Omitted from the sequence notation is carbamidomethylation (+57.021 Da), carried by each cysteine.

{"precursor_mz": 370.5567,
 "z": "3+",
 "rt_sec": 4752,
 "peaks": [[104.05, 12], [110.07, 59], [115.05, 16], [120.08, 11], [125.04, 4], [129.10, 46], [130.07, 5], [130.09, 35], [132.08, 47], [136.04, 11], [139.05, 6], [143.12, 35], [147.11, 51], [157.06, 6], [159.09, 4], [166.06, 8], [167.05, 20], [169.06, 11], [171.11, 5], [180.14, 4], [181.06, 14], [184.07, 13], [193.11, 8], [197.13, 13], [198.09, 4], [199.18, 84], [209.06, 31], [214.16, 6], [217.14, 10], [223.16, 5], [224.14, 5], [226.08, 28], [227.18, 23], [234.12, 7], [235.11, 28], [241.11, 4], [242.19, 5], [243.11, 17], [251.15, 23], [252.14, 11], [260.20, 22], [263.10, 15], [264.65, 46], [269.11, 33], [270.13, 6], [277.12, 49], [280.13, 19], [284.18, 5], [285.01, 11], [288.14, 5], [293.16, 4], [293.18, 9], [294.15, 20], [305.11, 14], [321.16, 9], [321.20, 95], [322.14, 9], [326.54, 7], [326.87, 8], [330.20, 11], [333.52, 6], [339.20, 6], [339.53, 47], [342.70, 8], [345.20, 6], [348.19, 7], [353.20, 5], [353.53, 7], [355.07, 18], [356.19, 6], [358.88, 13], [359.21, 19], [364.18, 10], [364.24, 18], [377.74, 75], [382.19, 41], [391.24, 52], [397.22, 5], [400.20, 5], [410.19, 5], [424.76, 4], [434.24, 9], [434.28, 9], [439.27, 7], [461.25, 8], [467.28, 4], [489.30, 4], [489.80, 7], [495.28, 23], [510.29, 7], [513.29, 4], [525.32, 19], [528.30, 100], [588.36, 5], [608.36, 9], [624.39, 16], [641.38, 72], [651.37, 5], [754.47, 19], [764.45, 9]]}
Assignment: NQLIIHMLK
ID confidence: 0.99
PTMs: none; Chemical formula: C50H88N14O12S; Error: +5.0 ppm; Share of listed intensity explained: 46%; Bond coverage: 7 of 8; Organism: Homo sapiens; Precursor neutral mass: 1108.648 Da
Peak labels: 104.05 [immonium M], 110.07 [immonium H], 129.10 [y1-H2O], 130.09 [y1-NH3], 147.11 [y1], 226.08 [b2-NH3], 242.19 [y2-H2O], 243.11 [b2], 260.20 [y2], 264.65 [y4++], 321.20 [y5++], 356.19 [b3], 364.24 [internal IIH], 377.74 [y6++], 382.19 [internal IHM], 391.24 [y3], 434.28 [y7++], 489.80 [y8-NH3++], 495.28 [internal IIHM], 510.29 [y4-H2O], 528.30 [y4], 641.38 [y5], 754.47 [y6]

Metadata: Origin (species): Homo sapiens. Conditions of this sample: material: saliva; clinical group: healthy; fraction: 6. Digestion of the proteins employed trypsin. Peptide fragmentation: HCD.